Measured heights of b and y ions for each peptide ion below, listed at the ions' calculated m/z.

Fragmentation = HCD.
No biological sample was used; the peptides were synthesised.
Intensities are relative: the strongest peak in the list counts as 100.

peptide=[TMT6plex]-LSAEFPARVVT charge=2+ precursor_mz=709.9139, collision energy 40
120.066 = 2.00 y1
219.134 = 5.00 y2
343.254 = 40.99 b1
430.286 = 26.00 b2
474.303 = 5.00 y4
501.323 = 23.00 b3
545.341 = 2.00 y5
551.316 = 60.99 b8++
600.851 = 12.00 b9++
630.366 = 100.00 b4
642.393 = 20.00 y6
650.385 = 9.00 b10++
777.434 = 81.01 b5
789.462 = 28.00 y7
874.487 = 3.00 b6
918.504 = 7.00 y8
945.524 = 10.00 b7
989.541 = 7.00 y9
1076.573 = 24.00 y10
1200.694 = 5.00 b9

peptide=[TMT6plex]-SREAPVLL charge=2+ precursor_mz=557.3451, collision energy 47
132.102 = 13.54 y1
245.186 = 17.71 y2
317.202 = 8.33 b1
337.195 = 25.00 b4++
385.722 = 100.00 b5++
435.256 = 20.84 b6++
473.303 = 9.38 b2
491.798 = 4.17 b7++
602.346 = 7.29 b3
673.383 = 15.62 b4
770.436 = 13.54 b5
797.488 = 5.21 y7
869.504 = 10.42 b6

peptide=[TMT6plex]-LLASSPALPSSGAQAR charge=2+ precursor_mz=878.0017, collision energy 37
175.119 = 27.00 y1
246.156 = 5.00 y2
343.254 = 100.00 b1
374.215 = 3.00 y3
445.252 = 3.00 y4
456.338 = 64.01 b2
502.273 = 5.00 y5
527.375 = 41.99 b3
589.305 = 4.00 y6
614.407 = 29.00 b4
676.337 = 3.00 y7
701.440 = 23.00 b5
773.390 = 30.00 y8
869.529 = 21.00 b7
886.474 = 5.00 y9
957.511 = 3.00 y10
982.613 = 15.00 b8
1054.564 = 32.01 y11
1141.596 = 11.00 y12
1228.628 = 18.01 y13
1299.665 = 21.00 y14
1412.749 = 18.99 y15
1580.885 = 2.00 b15

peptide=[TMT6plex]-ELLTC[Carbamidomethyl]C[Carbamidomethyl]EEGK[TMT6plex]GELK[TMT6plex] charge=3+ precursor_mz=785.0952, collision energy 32
359.213 = 97.02 b1
376.276 = 54.00 y1
472.297 = 81.01 b2
489.360 = 46.00 y2
516.845 = 17.00 y5++
545.355 = 100.00 y6++
585.381 = 77.00 b3
609.877 = 46.00 y7++
618.402 = 11.00 y3
674.398 = 21.00 y8++
675.424 = 62.01 y4
686.429 = 36.01 b4
754.413 = 28.00 y9++
834.428 = 45.00 y10++
839.931 = 40.99 b10++
846.459 = 15.00 b5
868.442 = 12.00 b11++
884.952 = 96.00 y11++
932.963 = 49.00 b12++
941.494 = 66.02 y12++
989.505 = 32.01 b13++
998.036 = 77.98 y13++
1006.490 = 9.00 b6
1032.682 = 4.00 y5
1135.532 = 20.00 b7
1218.746 = 7.00 y7
1264.575 = 30.00 b8
1321.597 = 7.00 b9
1347.788 = 4.00 y8
1667.850 = 5.00 y10
1768.897 = 4.00 y11

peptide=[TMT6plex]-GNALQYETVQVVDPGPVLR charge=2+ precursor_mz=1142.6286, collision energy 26
175.119 = 3.00 y1
401.235 = 2.00 b2
472.272 = 4.00 b3
585.356 = 7.00 b4
638.398 = 100.00 y6
713.414 = 8.00 b5
753.425 = 1.00 y7
876.478 = 4.00 b6
951.562 = 1.00 y9
1005.520 = 6.00 b7
1079.621 = 2.00 y10
1106.568 = 5.00 b8
1178.689 = 1.00 y11
1205.636 = 7.00 b9
1279.737 = 2.00 y12
1333.695 = 5.00 b10
1408.779 = 2.00 y13
1432.763 = 4.00 b11
1531.832 = 3.00 b12
1571.843 = 2.00 y14
1646.859 = 26.00 b13
1699.901 = 2.00 y15

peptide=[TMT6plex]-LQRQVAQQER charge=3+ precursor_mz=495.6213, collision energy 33
175.119 = 88.87 y1
314.211 = 66.65 b3++
343.254 = 22.22 b1
427.774 = 22.22 b5++
432.220 = 11.11 y3
463.293 = 22.22 b6++
471.313 = 11.11 b2
527.322 = 44.43 b7++
560.279 = 33.33 y4
571.805 = 22.22 y9++
591.351 = 55.57 b8++
631.316 = 66.65 y5
655.873 = 100.00 b9++
730.384 = 22.22 y6
858.443 = 33.33 y7